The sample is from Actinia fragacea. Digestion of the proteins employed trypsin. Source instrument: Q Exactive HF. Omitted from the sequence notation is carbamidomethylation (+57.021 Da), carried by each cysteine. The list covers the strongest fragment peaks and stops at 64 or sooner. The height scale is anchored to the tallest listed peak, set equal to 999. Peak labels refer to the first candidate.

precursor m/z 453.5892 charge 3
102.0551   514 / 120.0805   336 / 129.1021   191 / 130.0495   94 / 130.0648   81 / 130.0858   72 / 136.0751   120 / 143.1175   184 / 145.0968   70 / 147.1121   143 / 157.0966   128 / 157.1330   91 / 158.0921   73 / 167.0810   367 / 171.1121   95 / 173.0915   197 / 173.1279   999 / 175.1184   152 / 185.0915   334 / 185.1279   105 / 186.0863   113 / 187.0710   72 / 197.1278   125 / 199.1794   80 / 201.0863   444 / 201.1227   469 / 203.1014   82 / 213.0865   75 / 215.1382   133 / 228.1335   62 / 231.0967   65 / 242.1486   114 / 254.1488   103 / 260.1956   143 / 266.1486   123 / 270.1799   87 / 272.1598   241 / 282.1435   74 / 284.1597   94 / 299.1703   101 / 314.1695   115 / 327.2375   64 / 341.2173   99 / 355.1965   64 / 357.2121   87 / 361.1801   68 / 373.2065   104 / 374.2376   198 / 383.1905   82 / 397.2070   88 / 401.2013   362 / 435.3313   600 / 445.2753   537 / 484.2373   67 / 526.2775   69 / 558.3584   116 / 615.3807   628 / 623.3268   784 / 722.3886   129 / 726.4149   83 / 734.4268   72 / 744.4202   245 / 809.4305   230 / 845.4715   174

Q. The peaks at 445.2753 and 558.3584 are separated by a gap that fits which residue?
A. The gap amounts to 113.0831; the matching residue is leucine or isoleucine (L/I) at residue mass 113.0841.

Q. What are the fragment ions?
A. y1 = 147.1121 | y2 = 260.1956 | y3 = 374.2376 | y4 = 445.2753 | y5 = 558.3584 | y6 = 615.3807 | y7 = 744.4202 | y8 = 845.4715 | b2 = 201.1227 | b3 = 272.1598 | b4 = 401.2013 | y1-18 = 129.1021 | y1-17 = 130.0858 | y3-17 = 357.2121 | y7-18 = 726.4149 | b3-18 = 254.1488 | b4-18 = 383.1905 | a2 = 173.1279 | a4 = 373.2065 | int GLA = 242.1486 | int LAN = 299.1703 | int LAE = 314.1695 | E immonium = 102.0551

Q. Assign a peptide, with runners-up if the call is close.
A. SLAEITEGLANLK
Match confidence: near certain
Other candidates: nothing close

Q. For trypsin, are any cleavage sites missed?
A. No missed sites.